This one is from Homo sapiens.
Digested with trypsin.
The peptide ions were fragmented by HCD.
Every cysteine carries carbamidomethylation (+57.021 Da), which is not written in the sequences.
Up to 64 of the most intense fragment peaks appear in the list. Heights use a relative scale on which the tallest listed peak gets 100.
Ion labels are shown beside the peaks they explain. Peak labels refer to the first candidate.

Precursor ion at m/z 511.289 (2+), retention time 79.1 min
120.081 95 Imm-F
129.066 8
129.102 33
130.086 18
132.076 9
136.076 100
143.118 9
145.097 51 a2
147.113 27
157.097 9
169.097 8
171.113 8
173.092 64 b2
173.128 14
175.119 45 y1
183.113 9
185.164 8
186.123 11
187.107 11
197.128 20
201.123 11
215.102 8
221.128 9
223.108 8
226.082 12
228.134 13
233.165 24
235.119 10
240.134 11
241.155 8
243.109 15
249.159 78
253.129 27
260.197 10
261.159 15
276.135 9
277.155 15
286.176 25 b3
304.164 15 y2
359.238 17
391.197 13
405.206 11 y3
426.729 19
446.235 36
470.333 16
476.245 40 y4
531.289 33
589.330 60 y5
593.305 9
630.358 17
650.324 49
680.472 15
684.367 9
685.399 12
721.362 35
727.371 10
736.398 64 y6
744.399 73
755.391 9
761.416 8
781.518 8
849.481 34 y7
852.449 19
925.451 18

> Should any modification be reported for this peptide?
No.

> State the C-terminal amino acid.
Residue: arginine (R).

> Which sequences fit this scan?
  TALFLATER: confident

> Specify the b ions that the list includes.
b2 and b3.

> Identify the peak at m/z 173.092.
The signal at m/z 173.092 corresponds to b2, namely the first 2 residues (TA), charge 1+.